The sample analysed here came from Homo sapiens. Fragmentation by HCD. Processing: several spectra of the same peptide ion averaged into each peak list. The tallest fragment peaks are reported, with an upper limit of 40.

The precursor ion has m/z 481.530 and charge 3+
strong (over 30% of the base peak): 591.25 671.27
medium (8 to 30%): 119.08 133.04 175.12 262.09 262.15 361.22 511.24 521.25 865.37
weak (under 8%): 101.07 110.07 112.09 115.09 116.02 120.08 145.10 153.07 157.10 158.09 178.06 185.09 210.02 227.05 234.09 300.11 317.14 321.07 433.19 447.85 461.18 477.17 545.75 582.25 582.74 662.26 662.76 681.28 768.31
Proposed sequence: TC(+57.02)C(+57.02)RPSC(+57.02)C(+57.02)VSR
Conf.: 0.99
Modifications: carbamidomethylation on C2, carbamidomethylation on C3, carbamidomethylation on C7 and carbamidomethylation on C8 | Chemical formula: C52H91N21O19S4 | Theoretical neutral mass: 1441.5683 Da | Bond coverage: 10 of 10 | Order not shown by the fragments: none
Peak annotations: y9²⁺ at 591.25; y10²⁺ at 671.27; immonium C(cam) at 133.04; y1 at 175.12; y7 at 865.37; y4 at 521.25; y8²⁺ at 511.24; y2 at 262.15; y3 at 361.22; b2 at 262.09; internal-C(+57.02)R at 317.14; a2 at 234.09; y7²⁺ at 433.19; immonium R-NH3 at 112.09; y1-NH3 at 158.09; y5 at 681.28; y10³⁺ at 447.85; y10-NH3²⁺ at 662.76; y9-NH3²⁺ at 582.74; y6 at 768.31; y9-H2O²⁺ at 582.25; y10-H2O²⁺ at 662.26; internal-PS at 185.09; internal-C(+57.02)C(+57.02)R at 477.17; internal-C(+57.02)C(+57.02) at 321.07; internal-PS-CO at 157.10